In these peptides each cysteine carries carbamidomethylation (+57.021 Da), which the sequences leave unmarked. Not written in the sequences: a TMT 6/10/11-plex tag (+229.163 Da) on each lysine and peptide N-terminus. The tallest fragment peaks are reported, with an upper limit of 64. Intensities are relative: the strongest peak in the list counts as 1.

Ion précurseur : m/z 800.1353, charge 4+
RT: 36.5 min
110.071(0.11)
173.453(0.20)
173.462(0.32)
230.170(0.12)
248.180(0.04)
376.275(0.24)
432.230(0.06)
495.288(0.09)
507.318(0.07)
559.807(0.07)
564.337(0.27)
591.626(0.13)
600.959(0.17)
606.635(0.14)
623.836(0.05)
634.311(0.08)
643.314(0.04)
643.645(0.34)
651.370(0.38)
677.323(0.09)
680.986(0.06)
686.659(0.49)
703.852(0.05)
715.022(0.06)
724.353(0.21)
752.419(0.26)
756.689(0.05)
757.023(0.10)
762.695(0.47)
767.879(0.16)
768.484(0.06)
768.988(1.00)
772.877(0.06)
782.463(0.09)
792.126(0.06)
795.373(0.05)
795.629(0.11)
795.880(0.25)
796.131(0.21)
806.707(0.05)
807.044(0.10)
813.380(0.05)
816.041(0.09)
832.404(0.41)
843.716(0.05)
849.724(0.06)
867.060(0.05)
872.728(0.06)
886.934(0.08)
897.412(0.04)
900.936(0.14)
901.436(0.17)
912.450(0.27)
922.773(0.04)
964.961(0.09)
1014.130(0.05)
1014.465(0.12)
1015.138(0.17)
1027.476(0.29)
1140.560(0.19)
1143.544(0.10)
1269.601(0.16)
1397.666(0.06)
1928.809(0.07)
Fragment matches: 110.071 (imm H) | 230.170 (intact tag) | 376.275 (y1) | 432.230 (b2) | 495.288 (b5(2+)) | 507.318 (y2) | 559.807 (b6(2+)) | 564.337 (y3) | 600.959 (b11(3+)) | 623.836 (b7(2+)) | 643.645 (b12(3+)) | 651.370 (y4) | 686.659 (b13(3+)) | 703.852 (b8(2+)) | 724.353 (b14(3+)) | 752.419 (y5) | 762.695 (b15(3+)) | 767.879 (b9(2+)) | 795.629 (prec-H2O(4+)) | 795.880 (prec-NH3(4+)) | 796.131 (prec-NH3(4+)+i) | 816.041 (b16(3+)) | 832.404 (b10(2+)) | 849.724 (b17(3+)) | 900.936 (b11(2+)) | 901.436 (b11(2+)+i) | 912.450 (y6) | 922.773 (y19(3+)) | 964.961 (b12(2+)) | 1027.476 (y7) | 1140.560 (y8) | 1143.544 (b15(2+)) | 1269.601 (y9) | 1397.666 (y10)
Suggested sequence: SDKAEEQCQEHQELDCTSGMK, 99%
PTMs: only the fixed ones | Bonds covered: 17 of 20 | Organism: Homo sapiens | Observed mass: 3196.512 Da | Order not shown by the fragments: S1-D2, K3-E5

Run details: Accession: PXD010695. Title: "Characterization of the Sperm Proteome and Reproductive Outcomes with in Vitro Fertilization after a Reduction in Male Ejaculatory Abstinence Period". Source organism: Homo sapiens. Recorded for this sample: material: sperm from semen; clinical group: normal. Proteins were digested with trypsin. The peptide ions were fragmented by HCD; the mass spectrometer was Orbitrap Fusion.